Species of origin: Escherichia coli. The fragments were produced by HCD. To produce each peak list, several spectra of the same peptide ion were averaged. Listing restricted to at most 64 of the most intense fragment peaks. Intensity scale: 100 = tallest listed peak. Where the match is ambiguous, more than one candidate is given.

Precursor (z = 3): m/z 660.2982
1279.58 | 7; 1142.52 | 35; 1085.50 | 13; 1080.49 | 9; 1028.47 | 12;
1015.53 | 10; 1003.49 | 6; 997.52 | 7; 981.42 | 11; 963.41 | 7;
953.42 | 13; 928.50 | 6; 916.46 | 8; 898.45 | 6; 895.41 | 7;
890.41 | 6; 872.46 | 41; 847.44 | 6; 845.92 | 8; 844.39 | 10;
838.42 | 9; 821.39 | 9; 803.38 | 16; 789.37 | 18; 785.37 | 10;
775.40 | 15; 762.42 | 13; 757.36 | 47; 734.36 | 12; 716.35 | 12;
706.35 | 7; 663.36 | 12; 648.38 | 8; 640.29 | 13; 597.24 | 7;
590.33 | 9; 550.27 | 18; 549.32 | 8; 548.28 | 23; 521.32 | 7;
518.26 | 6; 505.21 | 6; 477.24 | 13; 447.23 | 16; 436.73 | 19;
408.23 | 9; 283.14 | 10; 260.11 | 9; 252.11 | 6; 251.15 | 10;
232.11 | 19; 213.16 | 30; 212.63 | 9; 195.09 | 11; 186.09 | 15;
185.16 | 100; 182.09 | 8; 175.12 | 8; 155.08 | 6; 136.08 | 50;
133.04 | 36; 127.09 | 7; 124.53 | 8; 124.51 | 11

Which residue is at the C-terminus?
R = arginine.

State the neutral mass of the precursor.
It is 1977.873 Da, since (m/z − 1.00728) × 3 gives that value.

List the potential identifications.
- VLGQLHGGPS[+79.9663]SC[+57.0215]SATGTNR | 0.90
- VLGQLHGGPSS[+79.9663]C[+57.0215]SATGTNR | 0.05
Too few site-determining ions to place the modification firmly.

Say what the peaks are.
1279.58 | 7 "none"; 1142.52 | 35 "none"; 1085.50 | 13 "none"; 1080.49 | 9 "none"; 1028.47 | 12 "none";
1015.53 | 10 "b11-98"; 1003.49 | 6 "none"; 997.52 | 7 "none"; 981.42 | 11 "none"; 963.41 | 7 "none";
953.42 | 13 "none"; 928.50 | 6 "b10-98"; 916.46 | 8 "none"; 898.45 | 6 "none"; 895.41 | 7 "none";
890.41 | 6 "none"; 872.46 | 41 "none"; 847.44 | 6 "none"; 845.92 | 8 "none"; 844.39 | 10 "none";
838.42 | 9 "none"; 821.39 | 9 "none"; 803.38 | 16 "none"; 789.37 | 18 "none"; 785.37 | 10 "none";
775.40 | 15 "none"; 762.42 | 13 "b8"; 757.36 | 47 "none"; 734.36 | 12 "none"; 716.35 | 12 "none";
706.35 | 7 "y7"; 663.36 | 12 "none"; 648.38 | 8 "b6"; 640.29 | 13 "none"; 597.24 | 7 "none";
590.33 | 9 "none"; 550.27 | 18 "none"; 549.32 | 8 "none"; 548.28 | 23 "y5"; 521.32 | 7 "none";
518.26 | 6 "none"; 505.21 | 6 "none"; 477.24 | 13 "none"; 447.23 | 16 "y4"; 436.73 | 19 "none";
408.23 | 9 "none"; 283.14 | 10 "none"; 260.11 | 9 "none"; 252.11 | 6 "internal-HGG"; 251.15 | 10 "none";
232.11 | 19 "none"; 213.16 | 30 "b2"; 212.63 | 9 "none"; 195.09 | 11 "none"; 186.09 | 15 "none";
185.16 | 100 "a2"; 182.09 | 8 "none"; 175.12 | 8 "y1"; 155.08 | 6 "none"; 136.08 | 50 "none";
133.04 | 36 "C(cam) immonium"; 127.09 | 7 "none"; 124.53 | 8 "none"; 124.51 | 11 "none"